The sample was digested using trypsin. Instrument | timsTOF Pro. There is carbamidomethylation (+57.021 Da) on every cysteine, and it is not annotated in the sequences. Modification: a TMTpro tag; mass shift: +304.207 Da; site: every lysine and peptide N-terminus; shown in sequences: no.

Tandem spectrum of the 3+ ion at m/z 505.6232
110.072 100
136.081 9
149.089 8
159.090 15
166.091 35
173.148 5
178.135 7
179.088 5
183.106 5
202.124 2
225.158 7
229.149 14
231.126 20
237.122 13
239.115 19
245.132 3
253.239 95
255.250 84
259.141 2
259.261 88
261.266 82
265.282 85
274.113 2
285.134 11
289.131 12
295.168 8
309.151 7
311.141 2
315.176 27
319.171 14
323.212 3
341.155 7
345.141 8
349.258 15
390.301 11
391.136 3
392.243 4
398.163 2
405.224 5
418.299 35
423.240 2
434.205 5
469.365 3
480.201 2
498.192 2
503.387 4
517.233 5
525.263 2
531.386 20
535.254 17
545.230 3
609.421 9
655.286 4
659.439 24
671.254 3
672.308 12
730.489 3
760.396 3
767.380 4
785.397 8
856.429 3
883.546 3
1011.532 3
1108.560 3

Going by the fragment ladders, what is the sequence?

The uncharged mass of the precursor at m/z 505.6232 (3+) is 1513.848 Da.

Beginning at water plus a proton (19.018), read the y ions from the C-terminus:
y(n) 319.171: +300.153 = an unassigned stretch
y(n) 434.205: +115.034 = D
y(n) 535.254: +101.049 = T
y(n) 672.308: +137.054 = H
y(n) 785.397: +113.089 = L/I
y(n) 856.429: +71.032 = A
Delta (MH+ - last y): 658.43 = an unassigned stretch

Series: b; read from: N-terminus; start: a proton (1.007):
b1 418.299: +417.292 = L/I with the terminal +304.21
b2 531.386: +113.087 = L/I
b3 659.439: +128.053 = Q
b4 730.489: +71.050 = A

So far the sequence reads LLQALHTD[300.153], with masses in place of the unread parts. L stands for leucine or isoleucine, which have the same mass.

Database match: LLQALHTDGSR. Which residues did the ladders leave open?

300.153 = GSR (calculated 300.155)
The peptide's calculated mass is 1513.854 Da.

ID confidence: 0.99
Interpreted peaks:
319.171 y3
434.205 y4
535.254 y5
672.308 y6
785.397 y7
856.429 y8
418.299 b1
531.386 b2
659.439 b3
730.489 b4
517.233 y5-H2O
655.286 y6-NH3
767.380 y7-H2O
390.301 a1
503.387 a2
423.240 internal ALHT
110.072 H immonium